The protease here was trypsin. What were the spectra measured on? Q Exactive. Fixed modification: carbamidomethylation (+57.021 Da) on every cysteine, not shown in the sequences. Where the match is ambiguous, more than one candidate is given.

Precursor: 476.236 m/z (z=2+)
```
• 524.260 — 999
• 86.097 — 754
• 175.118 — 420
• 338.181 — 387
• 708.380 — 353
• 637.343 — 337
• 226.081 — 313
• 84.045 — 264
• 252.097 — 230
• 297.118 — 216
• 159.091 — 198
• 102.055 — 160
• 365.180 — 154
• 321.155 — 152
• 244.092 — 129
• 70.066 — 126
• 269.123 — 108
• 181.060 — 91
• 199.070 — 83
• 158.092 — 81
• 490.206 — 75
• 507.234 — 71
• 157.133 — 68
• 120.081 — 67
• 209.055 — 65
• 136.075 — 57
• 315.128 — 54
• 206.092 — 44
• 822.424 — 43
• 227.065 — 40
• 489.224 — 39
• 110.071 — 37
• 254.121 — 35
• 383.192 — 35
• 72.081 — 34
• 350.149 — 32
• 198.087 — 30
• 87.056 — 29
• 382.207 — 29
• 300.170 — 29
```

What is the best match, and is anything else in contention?
ENALWYR (99%)

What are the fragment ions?
175.118 y1, 338.181 y2, 524.260 y3, 637.343 y4, 708.380 y5, 822.424 y6, 244.092 b2, 315.128 b3, 158.092 y1-NH3, 321.155 y2-NH3, 507.234 y3-NH3, 226.081 b2-H2O, 227.065 b2-NH3, 297.118 b3-H2O, 102.055 a1, 300.170 int. LW, 350.149 int. WY, 84.045 Imm-E-H2O, 86.097 Imm-L/I, 87.056 Imm-N, 136.075 Imm-Y, 159.091 Imm-W

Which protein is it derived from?
MHC class I antigen (Man2, O77977), residues 90 to 96; the same sequence is also encoded elsewhere (other genes: 7).

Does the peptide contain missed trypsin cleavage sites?
It has none.

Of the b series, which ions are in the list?
b2 and b3.